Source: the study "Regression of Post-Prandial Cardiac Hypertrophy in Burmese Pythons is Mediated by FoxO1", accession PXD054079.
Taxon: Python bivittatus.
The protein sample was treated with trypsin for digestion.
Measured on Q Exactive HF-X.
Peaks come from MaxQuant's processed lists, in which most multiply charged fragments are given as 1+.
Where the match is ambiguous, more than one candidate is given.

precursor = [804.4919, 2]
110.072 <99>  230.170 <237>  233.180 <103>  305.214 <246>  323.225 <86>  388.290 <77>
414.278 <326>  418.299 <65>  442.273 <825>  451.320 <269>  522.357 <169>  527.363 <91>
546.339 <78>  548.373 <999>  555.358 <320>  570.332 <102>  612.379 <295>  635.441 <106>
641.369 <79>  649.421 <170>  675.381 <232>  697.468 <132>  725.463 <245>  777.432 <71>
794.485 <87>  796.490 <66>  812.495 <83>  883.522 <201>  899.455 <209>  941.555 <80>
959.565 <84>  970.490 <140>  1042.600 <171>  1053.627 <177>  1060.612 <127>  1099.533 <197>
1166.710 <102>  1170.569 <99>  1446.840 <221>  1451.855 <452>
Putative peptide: (+304.21)-HIGISFTPK(+304.21) (prob. 99%)
Chemical formula: C63[13C]14H124N14[15N]4O18; Monoisotopic mass: 1606.9692 Da; Precursor mass error: +0.0 ppm; Intensity explained: 67%; Bonds covered: 8 of 8; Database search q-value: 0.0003; Protein match: Filamin-C (FLNC, A0A9F5IMK9); Taxon: Python bivittatus; Order not fixed by the main ion series: none
What each peak is:
110.072 <99>[H immonium]  230.170 <237>[unknown]  233.180 <103>[unknown]  305.214 <246>[cleaved tag]  323.225 <86>[unknown]  388.290 <77>[unknown]
414.278 <326>[a1]  418.299 <65>[unknown]  442.273 <825>[b1]  451.320 <269>[y1]  522.357 <169>[unknown]  527.363 <91>[a2]
546.339 <78>[unknown]  548.373 <999>[y2]  555.358 <320>[b2]  570.332 <102>[b8-H2O++]  612.379 <295>[b3]  635.441 <106>[unknown]
641.369 <79>[unknown]  649.421 <170>[y3]  675.381 <232>[unknown]  697.468 <132>[a4]  725.463 <245>[b4]  777.432 <71>[unknown]
794.485 <87>[b5-H2O]  796.490 <66>[y4]  812.495 <83>[b5]  883.522 <201>[y5]  899.455 <209>[unknown]  941.555 <80>[b6-H2O]
959.565 <84>[b6]  970.490 <140>[unknown]  1042.600 <171>[b7-H2O]  1053.627 <177>[y7]  1060.612 <127>[b7]  1099.533 <197>[unknown]
1166.710 <102>[y8]  1170.569 <99>[unknown]  1446.840 <221>[unknown]  1451.855 <452>[unknown]